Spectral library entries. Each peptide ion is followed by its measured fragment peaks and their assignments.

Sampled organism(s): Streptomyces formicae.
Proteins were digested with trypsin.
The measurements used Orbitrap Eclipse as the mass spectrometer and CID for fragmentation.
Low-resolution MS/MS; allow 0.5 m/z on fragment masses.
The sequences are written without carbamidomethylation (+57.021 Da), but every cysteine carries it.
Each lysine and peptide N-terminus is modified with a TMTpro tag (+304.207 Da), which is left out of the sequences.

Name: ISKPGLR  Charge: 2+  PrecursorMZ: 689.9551
m/z=230.15, I=52
m/z=305.24, I=30
m/z=388.29, I=21
m/z=390.26, I=71 <a1>
m/z=418.27, I=171 <b1>
m/z=425.26, I=30 <y4-NH3>
m/z=442.29, I=257 <y4>
m/z=443.03, I=35
m/z=481.25, I=37 <y6++>
m/z=505.32, I=29 <b2>
m/z=564.72, I=14
m/z=566.38, I=42
m/z=575.31, I=18
m/z=583.95, I=36
m/z=602.21, I=19
m/z=602.83, I=37
m/z=611.25, I=27
m/z=611.91, I=134
m/z=613.38, I=15
m/z=624.40, I=15
m/z=646.79, I=17
m/z=659.91, I=290
m/z=660.46, I=21
m/z=668.90, I=32
m/z=672.70, I=15
m/z=674.90, I=29
m/z=680.86, I=184
m/z=681.37, I=525 <p-H2O++>
m/z=681.95, I=75
m/z=809.88, I=19
m/z=874.46, I=39 <y5>
m/z=909.52, I=42
m/z=919.62, I=32 <b3-H2O>
m/z=937.69, I=281 <b3>
m/z=944.55, I=15 <y6-NH3>
m/z=961.52, I=322 <y6>
m/z=962.53, I=49 <y6 iso1>
m/z=1074.63, I=57 <b5-NH3>
m/z=1089.71, I=16
m/z=1146.66, I=40
m/z=1147.65, I=57
m/z=1149.79, I=147
m/z=1150.36, I=15
m/z=1150.69, I=28
m/z=1201.70, I=31
m/z=1202.83, I=21
m/z=1203.68, I=33
m/z=1204.77, I=195 <b6>
m/z=1205.73, I=56 <b6 iso1>
m/z=1206.74, I=53
m/z=1217.78, I=186
m/z=1218.37, I=35
m/z=1218.79, I=734
m/z=1219.82, I=348
m/z=1220.81, I=314
m/z=1221.81, I=999
m/z=1222.82, I=630
m/z=1223.73, I=610
m/z=1224.20, I=32
m/z=1224.74, I=413
m/z=1225.63, I=35
m/z=1247.72, I=51
m/z=1249.78, I=78
m/z=1250.75, I=19
Estimated confidence: fairly confident

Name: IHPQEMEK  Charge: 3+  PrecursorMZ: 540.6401
m/z=178.98, I=173
m/z=226.18, I=88 <y1++>
m/z=230.12, I=58
m/z=322.20, I=57
m/z=337.11, I=102
m/z=355.15, I=81
m/z=356.23, I=62
m/z=376.78, I=95
m/z=390.76, I=240 <b4++>
m/z=391.23, I=167
m/z=403.76, I=113
m/z=418.31, I=280 <b1>
m/z=442.79, I=120
m/z=443.20, I=61
m/z=451.43, I=346 <y1>
m/z=452.26, I=87 <y1 iso1>
m/z=455.21, I=169
m/z=455.73, I=309 <b5++>
m/z=479.32, I=55
m/z=498.97, I=57
m/z=514.67, I=145
m/z=519.31, I=451
m/z=520.31, I=113
m/z=520.80, I=157 <b6++>
m/z=521.28, I=116
m/z=523.43, I=93
m/z=524.81, I=123
m/z=525.32, I=153
m/z=527.40, I=124 <a2>
m/z=531.83, I=342
m/z=532.32, I=352
m/z=532.91, I=92
m/z=533.28, I=764 <y6++>
m/z=533.93, I=999
m/z=534.86, I=162
m/z=555.44, I=954 <b2>
m/z=556.36, I=316 <b2 iso1>
m/z=562.26, I=345
m/z=580.33, I=234 <y2>
m/z=585.74, I=144
m/z=663.27, I=64
m/z=664.47, I=199
m/z=677.86, I=59
m/z=711.43, I=265 <y3>
m/z=712.42, I=137 <y3 iso1>
m/z=730.38, I=84
m/z=730.84, I=80
m/z=731.26, I=66
m/z=731.89, I=122
m/z=732.41, I=131
m/z=732.87, I=86
m/z=733.46, I=124
m/z=733.91, I=112
m/z=744.51, I=154
m/z=831.47, I=149
m/z=840.44, I=254 <y4>
m/z=841.47, I=192
m/z=902.51, I=365
m/z=903.54, I=115
m/z=921.58, I=103
m/z=924.59, I=182
m/z=925.54, I=166
m/z=926.64, I=95
m/z=927.56, I=66
Estimated confidence: confident